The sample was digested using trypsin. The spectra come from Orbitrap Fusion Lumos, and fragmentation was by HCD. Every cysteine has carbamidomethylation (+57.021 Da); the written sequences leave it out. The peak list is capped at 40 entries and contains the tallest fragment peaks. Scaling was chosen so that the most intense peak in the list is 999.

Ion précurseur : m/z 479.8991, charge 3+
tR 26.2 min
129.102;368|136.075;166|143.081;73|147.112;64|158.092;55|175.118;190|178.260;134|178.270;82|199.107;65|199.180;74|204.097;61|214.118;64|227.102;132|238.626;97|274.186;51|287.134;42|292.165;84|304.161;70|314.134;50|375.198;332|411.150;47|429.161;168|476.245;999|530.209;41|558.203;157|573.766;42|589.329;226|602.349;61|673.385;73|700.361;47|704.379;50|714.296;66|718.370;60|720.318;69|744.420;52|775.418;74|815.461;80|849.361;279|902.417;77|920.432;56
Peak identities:
y1	175.118
y2	304.161
y3	375.198
y4	476.245
y4(2+)	238.626
y5	589.329
y6	718.370
y8	920.432
y10(2+)	573.766
b2	292.165
b6	720.318
b7	849.361
y1-NH3	158.092
y2-NH3	287.134
y6-H2O	700.361
y8-H2O	902.417
internal PE-CO	199.107
internal PE	227.102
internal PES	314.134
internal PESD	429.161
internal PESDE	558.203
imm. Y	136.075
Best match: YKPESDELTAER - 98%
PTMs: none
Calculated mass: 1436.6783 Da
Share of listed intensity explained: 70%
Backbone bonds with an ion: 8 of 11
Protein match: Protein disulfide-isomerase (P4HB, A0A096NTJ3)
Neutral mass: 1436.675 Da
Stretches of unproven order: Y1-K2, P3-E4, S5-D6
Probable co-eluting peptide: AAAAAAALEAK [z=2] - b2 143.081, y1 147.112, b3 214.118, y6 602.349, y7 673.385, y8 744.420, y9 815.461